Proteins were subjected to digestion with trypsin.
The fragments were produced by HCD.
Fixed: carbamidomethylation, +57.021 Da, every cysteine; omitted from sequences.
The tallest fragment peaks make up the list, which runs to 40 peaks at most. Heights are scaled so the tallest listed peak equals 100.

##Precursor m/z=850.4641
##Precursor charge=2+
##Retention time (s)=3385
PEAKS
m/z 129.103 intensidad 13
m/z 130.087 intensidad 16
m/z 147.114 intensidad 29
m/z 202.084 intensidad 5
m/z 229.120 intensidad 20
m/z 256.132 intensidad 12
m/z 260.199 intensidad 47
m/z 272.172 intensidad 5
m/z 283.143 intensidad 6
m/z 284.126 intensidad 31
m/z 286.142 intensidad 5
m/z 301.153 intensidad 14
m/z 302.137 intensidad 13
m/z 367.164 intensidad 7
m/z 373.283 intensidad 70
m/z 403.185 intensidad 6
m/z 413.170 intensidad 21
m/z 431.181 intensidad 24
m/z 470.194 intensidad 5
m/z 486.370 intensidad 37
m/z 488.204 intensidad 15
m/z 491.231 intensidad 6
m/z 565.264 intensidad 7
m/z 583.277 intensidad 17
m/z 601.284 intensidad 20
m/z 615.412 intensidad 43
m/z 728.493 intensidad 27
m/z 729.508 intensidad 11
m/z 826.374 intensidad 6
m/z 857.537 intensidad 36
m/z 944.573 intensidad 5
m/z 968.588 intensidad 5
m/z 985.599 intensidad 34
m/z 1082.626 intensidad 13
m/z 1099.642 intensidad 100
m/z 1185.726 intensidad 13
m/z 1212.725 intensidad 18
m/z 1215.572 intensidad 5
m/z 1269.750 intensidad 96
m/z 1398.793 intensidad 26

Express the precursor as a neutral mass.
Taking the proton mass 1.00728 off the m/z and then multiplying by 2 gives 1698.914 Da.

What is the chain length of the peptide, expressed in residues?
15 residues in total.

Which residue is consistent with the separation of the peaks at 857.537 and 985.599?
Spacing 128.062 -> glutamine (Q), residue mass 128.059.

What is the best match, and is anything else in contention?
N[Deamidated]SVEGLNQEIEIIIK - 0.99

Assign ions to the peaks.
1099.642: y9, 1269.750: y11, 373.283: y3, 260.199: y2, 615.412: y5, 486.370: y4, 857.537: y7, 985.599: y8, 284.126: b3-18, 147.114: y1, 728.493: y6, 1398.793: y12, 431.181: b4, 413.170: b4-18, 601.284: b6, 229.120: int(VE), 1212.725: y10, 583.277: b6-18, 130.087: y1-17, 488.204: b5, 302.137: b3, 1082.626: y9-17, 129.103: y1-18, 403.185: a4, 286.142: int(VEG), 470.194: b5-18

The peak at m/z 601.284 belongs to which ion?
m/z 601.284 = b6; the first 6 residues (NSVEGL), charge 1+.